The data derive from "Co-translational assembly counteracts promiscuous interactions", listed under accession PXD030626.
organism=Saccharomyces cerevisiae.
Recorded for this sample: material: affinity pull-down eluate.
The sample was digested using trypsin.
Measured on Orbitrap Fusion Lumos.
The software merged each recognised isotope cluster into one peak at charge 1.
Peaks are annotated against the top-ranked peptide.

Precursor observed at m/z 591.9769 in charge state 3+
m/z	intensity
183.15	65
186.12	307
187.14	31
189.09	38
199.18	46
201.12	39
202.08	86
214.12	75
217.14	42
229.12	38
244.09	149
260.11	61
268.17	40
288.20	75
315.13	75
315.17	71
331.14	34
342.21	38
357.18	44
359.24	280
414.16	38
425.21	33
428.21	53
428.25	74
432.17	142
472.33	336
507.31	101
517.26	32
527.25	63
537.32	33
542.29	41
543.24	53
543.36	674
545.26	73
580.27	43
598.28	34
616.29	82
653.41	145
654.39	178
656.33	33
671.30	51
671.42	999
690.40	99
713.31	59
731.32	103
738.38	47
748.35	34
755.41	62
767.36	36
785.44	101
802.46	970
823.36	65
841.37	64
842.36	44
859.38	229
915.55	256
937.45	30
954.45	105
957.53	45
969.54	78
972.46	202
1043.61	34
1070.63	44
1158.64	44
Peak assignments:
288.20: y2
359.24: y3
472.33: y4
543.36: y5
671.42: y6
802.46: y7
915.55: y8
1043.61: y9
1158.64: y10
189.09: b2
432.17: b4
545.26: b5
616.29: b6
731.32: b7
859.38: b8
972.46: b9
342.21: y3-NH3
654.39: y6-NH3
785.44: y7-NH3
414.16: b4-H2O
527.25: b5-H2O
598.28: b6-H2O
713.31: b7-H2O
841.37: b8-H2O
842.36: b8-NH3
954.45: b9-H2O
517.26: a5
201.12: DL-CO internal
229.12: DL internal
244.09: QD internal
260.11: MQ internal
315.13: ADQ internal
331.14: MQA internal
357.18: QDL internal
428.21: QDLA internal
Best candidate: STQDLADQLMQAIAIR (confidence 0.99)
PTMs: none | Precursor error: -0.1 ppm | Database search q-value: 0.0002 | From protein: General negative regulator of transcription subunit 1 (CDC39, P25655) | Organism: Saccharomyces cerevisiae | Stretches of unproven order: S1-T2, Q3-D4, I15-R16